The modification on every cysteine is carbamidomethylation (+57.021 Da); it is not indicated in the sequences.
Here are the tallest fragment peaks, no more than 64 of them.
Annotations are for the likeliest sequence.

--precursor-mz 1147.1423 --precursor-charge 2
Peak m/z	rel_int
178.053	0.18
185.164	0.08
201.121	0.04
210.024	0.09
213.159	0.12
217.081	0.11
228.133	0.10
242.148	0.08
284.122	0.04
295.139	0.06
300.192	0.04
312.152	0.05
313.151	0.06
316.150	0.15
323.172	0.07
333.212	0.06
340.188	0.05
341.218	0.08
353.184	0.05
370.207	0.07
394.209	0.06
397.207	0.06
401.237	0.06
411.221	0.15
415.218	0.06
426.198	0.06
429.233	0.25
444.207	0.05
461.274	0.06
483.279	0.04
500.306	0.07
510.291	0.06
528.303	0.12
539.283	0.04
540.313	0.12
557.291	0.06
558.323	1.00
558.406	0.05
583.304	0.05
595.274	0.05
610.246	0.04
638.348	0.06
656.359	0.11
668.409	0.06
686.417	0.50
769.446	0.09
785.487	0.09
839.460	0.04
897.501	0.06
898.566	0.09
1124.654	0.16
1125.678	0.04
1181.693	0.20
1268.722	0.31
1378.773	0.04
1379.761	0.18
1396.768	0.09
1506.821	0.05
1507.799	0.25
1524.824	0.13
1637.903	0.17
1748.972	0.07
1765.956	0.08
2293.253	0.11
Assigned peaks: 333.212 y(3); 461.274 y(5); 558.323 y(6); 686.417 y(7); 785.487 y(8); 898.566 y(9); 1124.654 y(11); 1181.693 y(12); 1268.722 y(13); 1396.768 y(14); 1524.824 y(15); 1637.903 y(16); 1765.956 y(17); 213.159 b(2); 300.192 b(3); 429.233 b(4); 528.303 b(5); 656.359 b(6); 769.446 b(7); 897.501 b(8); 540.313 y(6)-H2O; 668.409 y(7)-H2O; 1378.773 y(14)-H2O; 1379.761 y(14)-NH3; 1506.821 y(15)-H2O; 1507.799 y(15)-NH3; 1748.972 y(17)-NH3; 411.221 b(4)-H2O; 510.291 b(5)-H2O; 638.348 b(6)-H2O; 185.164 a(2); 401.237 a(4); 500.306 a(5); 201.121 int(LS); 217.081 int(SE); 228.133 int(VQ); 242.148 int(QL); 284.122 int(GPE); 313.151 int(PGAS); 316.150 int(SEV); 340.188 int(PEL); 341.218 int(VQL); 370.207 int(QLQ); 397.207 int(GPEL); 444.207 int(SEVQ)
Best candidate: VLSEVQLQQSGPELVKPGASVK [0.99]
Modified residues: none
Theoretical neutral mass: 2292.2689 Da
Mass error: +0.5 ppm
Cleavages seen: 16 of 21
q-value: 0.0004
Termini: one end was not made by the enzyme
Order not fixed by the main ion series: V1-L2, P12-E13, G18-A19, S20-K22

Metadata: The sample was taken from Mus musculus. Experimental condition: strain: C57BL/6J; material: testis; time: 8 weeks of age; extract: calmodulin immunoprecipitation eluate. The digest was prepared with trypsin. Mass spectrometer: Q Exactive HF. Fragment peaks have been charge-reduced to 1+ wherever their charge could be determined.